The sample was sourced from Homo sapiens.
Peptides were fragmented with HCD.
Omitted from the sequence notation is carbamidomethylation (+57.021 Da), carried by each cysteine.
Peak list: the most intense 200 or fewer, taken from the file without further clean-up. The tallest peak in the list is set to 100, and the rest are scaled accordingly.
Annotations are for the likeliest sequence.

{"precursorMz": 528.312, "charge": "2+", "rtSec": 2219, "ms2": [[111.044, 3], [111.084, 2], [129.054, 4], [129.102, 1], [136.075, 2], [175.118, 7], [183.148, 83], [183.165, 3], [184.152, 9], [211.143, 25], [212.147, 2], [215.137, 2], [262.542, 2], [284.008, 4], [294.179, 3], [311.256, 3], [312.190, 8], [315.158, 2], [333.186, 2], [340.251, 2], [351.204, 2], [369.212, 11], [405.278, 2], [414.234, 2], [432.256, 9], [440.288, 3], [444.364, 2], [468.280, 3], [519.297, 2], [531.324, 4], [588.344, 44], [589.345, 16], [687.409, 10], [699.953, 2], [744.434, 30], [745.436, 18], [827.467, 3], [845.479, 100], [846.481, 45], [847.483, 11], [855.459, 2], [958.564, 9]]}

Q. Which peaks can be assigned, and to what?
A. y1 +R (175.118), y3 +AS (333.186), y4 +V (432.256), y5 +V (531.324), y6 +G (588.344), y7 +V (687.409), y8 +G (744.434), y9 +T (845.479), y10 +I (958.564), b2 +PI (211.143), b3 +T (312.190), b4 +G (369.212), b5 +V (468.280), y9-H2O (827.467), y9-H2O²⁺ (414.234), b3-H2O (294.179), b4-H2O (351.204), a2 (183.148), a5 (440.288), int(IT) (215.137), a2 iso1 (184.152), b2 iso1 (212.147), y6 iso1 (589.345), y8 iso1 (745.436), y9 iso1 (846.481), y9 iso2 (847.483)

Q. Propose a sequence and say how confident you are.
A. PITGVGVVASR
Match probability: 0.99

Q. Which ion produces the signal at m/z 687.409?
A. Ion: y7. m/z: 687.409. Corresponds to the last 7 residues (VGVVASR), charge 1+.

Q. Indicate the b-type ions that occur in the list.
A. b2, b3, b4 and b5.